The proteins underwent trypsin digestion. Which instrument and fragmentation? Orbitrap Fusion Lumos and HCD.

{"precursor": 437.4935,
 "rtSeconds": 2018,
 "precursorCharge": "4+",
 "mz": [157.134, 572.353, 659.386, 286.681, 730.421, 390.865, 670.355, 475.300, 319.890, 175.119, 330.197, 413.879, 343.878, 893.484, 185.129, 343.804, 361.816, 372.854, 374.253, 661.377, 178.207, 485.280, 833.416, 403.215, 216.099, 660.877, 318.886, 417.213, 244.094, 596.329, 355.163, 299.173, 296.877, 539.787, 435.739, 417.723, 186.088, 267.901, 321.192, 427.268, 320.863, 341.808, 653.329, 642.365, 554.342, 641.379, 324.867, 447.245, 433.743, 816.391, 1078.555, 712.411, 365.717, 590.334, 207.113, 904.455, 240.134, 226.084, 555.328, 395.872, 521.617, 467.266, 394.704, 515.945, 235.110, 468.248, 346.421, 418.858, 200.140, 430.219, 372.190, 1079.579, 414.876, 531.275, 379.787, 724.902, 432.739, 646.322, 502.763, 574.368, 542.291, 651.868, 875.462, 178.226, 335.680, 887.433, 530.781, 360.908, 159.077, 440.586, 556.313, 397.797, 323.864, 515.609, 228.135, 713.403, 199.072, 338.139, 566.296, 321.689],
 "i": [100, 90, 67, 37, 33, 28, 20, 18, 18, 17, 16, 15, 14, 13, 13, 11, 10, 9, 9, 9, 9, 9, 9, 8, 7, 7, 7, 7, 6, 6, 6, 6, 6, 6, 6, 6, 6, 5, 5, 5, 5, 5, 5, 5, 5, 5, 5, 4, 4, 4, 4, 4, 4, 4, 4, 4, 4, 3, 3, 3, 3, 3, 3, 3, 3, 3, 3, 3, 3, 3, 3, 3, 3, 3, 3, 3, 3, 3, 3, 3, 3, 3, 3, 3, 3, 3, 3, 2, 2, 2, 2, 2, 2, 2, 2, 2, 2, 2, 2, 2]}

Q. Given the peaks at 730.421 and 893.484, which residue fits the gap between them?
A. A difference of 163.063 is observed; it matches tyrosine (Y), residue mass 163.063.

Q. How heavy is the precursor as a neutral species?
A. With 1.00728 as the proton mass, (m/z − 1.00728) × 4 = 1745.945 Da.

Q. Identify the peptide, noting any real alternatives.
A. AINEKLGQYASPTAKR
Confidence: firm, 99%

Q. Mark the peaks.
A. 157.13 a2, 159.08 AS internal, 175.12 y1, 185.13 b2, 186.09 GQ internal, 200.14 AK internal, 207.11 YA-CO internal, 216.10 NE-CO internal, 226.08 NE-H2O internal, 228.14 IN internal, 235.11 YA internal, 244.09 NE internal, 286.68 y5^2, 299.17 b3, 321.19 y6-H2O^2, 330.20 y6^2, 365.72 y7^2, 372.19 NEK internal, 374.25 y3, 427.27 KLGQ internal, 440.59 y12^3, 447.25 y8^2, 475.30 y4, 502.76 y9-NH3^2, 521.62 y14^3, 530.78 y10-H2O^2, 531.28 y10-NH3^2, 539.79 y10^2, 554.34 y5-H2O, 555.33 y5-NH3, 556.31 b5, 572.35 y5, 596.33 y11^2, 641.38 y6-H2O, 642.37 y6-NH3, 651.87 y12-NH3^2, 659.39 y6, 712.41 y7-H2O, 713.40 y7-NH3, 724.90 y13^2, 730.42 y7, 893.48 y8

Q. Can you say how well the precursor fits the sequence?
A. The computed m/z is 437.4929; the error is therefore +1.4 ppm.